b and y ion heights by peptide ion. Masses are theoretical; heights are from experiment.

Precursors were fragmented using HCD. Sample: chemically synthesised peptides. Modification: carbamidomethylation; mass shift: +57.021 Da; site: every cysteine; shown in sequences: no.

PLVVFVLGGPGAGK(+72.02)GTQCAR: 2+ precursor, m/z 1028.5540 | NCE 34
175.119	21	y1
211.144	89	b2
246.156	4	y2
310.213	100	b3
409.281	52	b4
556.349	48	b5
644.807	5	y13^2
655.418	18	b6
692.314	4	y6
949.452	5	y8
1077.511	8	y10
1231.585	52	y12
1288.606	54	y13

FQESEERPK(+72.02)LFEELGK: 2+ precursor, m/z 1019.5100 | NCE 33
147.113	35	y1
204.134	100	y2
276.134	55	b2
317.218	62	y3
405.177	21	b3
446.261	26	y4
492.209	3	b4
502.228	3	b8^2
575.304	14	y5
602.286	12	b9^2
658.828	13	b10^2
709.388	4	y11^2
722.372	18	y6
732.362	10	b11^2
750.294	2	b6
796.883	14	b12^2
817.425	13	y13^2
835.456	8	y7
861.404	13	b13^2
881.947	8	y14^2
906.395	31	b7
917.947	3	b14^2
945.976	5	y15^2
946.457	7	b15^2
1003.448	3	b8
1132.625	17	y9
1203.564	19	b9
1316.648	34	b10
1417.769	8	y11
1463.717	28	b11
1546.811	4	y12
1592.759	32	b12
1633.843	12	y13
1721.802	64	b13
1762.886	16	y14
1834.886	23	b14
1891.907	16	b15

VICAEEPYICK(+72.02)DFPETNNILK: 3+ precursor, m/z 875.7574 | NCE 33
147.113	16	y1
213.160	9	b2
244.166	3	y4^2
260.197	15	y2
373.281	3	y3
464.759	22	y8^2
487.324	8	y4
538.293	4	y9^2
601.367	7	y5
702.414	18	y6
831.457	12	y7
928.510	100	y8
1075.578	25	y9
1190.605	31	y10
1390.721	11	y11

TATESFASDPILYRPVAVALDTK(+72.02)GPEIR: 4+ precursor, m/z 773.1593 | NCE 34
173.092	15	b2
175.119	13	y1
257.653	5	y4^2
274.140	7	b3
286.164	1	y5^2
288.203	22	y2
386.222	5	y6^2
403.182	2	b4
417.246	3	y3
436.745	4	y7^2
490.214	2	b5
494.259	1	y8^2
514.298	24	y4
550.801	1	y9^2
571.320	100	y5
586.320	1	y10^2
637.283	3	b6
708.320	3	b7
771.436	31	y6
776.886	1	b14^2
795.352	1	b8
825.412	1	b15^2
847.483	1	y15^2
859.446	8	b24^3
872.484	28	y7
874.946	1	b16^2
910.379	5	b9
910.465	1	b17^2
929.015	3	y16^2
959.999	1	b18^2
985.557	9	y17^2
987.511	36	y8
995.518	1	b19^2
1007.432	1	b10
1042.099	1	y18^2
1090.625	12	y19^2
1100.595	9	y9
1120.516	3	b11
1148.139	1	y20^2
1171.632	5	y10
1191.655	2	y21^2
1227.174	1	y22^2
1233.600	1	b12
1344.224	1	y24^2
1537.858	1	y14
1552.764	2	b14
1819.922	1	b17
1918.991	1	b18

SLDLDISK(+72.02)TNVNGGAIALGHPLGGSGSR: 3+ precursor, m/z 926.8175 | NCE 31
175.119	7	y1
201.123	55	b2
262.151	2	y2
316.150	90	b3
319.172	5	y3
365.696	1	y8^2
406.204	4	y4
429.234	21	b4
434.225	4	y9^2
462.736	2	y10^2
463.226	7	y5
519.278	4	y11^2
520.247	20	y6
544.261	59	b5
554.797	4	y12^2
580.296	1	b10^2
611.339	8	y13^2
629.830	1	b11^2
633.331	5	y7
646.857	2	y14^2
657.345	11	b6
675.368	2	y15^2
686.851	1	b12^2
703.879	10	y16^2
730.384	100	y8
743.873	1	b14^2
744.377	6	b7
760.900	26	y17^2
779.391	1	b15^2
810.434	15	y18^2
867.443	36	y9
867.456	36	y19^2
871.452	1	b17^2
917.980	33	y20^2
924.465	43	y10
944.494	2	b8
1018.038	14	y21^2
1037.549	19	y11
1045.541	1	b9
1061.554	35	y22^2
1108.586	33	y12
1118.096	8	y23^2
1158.613	1	b23^2
1159.584	1	b10
1175.609	8	y24^2
1221.670	12	y13
1232.151	1	y25^2
1258.652	2	b11
1289.665	3	y26^2
1292.707	4	y14
1302.667	1	b27^2
1349.728	5	y15
1406.750	10	y16
1486.738	1	b14
1520.793	13	y17
1557.776	1	b15
1619.861	2	y18
1733.904	2	y19
1834.952	2	y20
1912.002	1	b19

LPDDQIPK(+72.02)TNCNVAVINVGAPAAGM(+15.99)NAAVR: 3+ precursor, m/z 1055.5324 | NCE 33
175.119	26	y1
211.144	5	b2
345.224	8	y3
416.262	6	y4
441.198	9	b4
569.257	51	b5
682.341	100	b6
979.509	13	b8
1080.557	10	b9
1194.600	9	b10

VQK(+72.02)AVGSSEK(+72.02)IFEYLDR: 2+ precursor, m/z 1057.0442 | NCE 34
175.119	83	y1
228.134	32	b2
290.146	8	y2
403.230	19	y3
428.250	72	b3
499.287	20	b4
566.293	35	y4
695.336	17	y5
842.404	29	y6
955.488	17	y7
1155.604	24	y8
1284.647	20	y9
1371.679	16	y10
1458.711	35	y11
1515.733	100	y12
1614.801	43	y13
1685.838	36	y14
1885.954	11	y15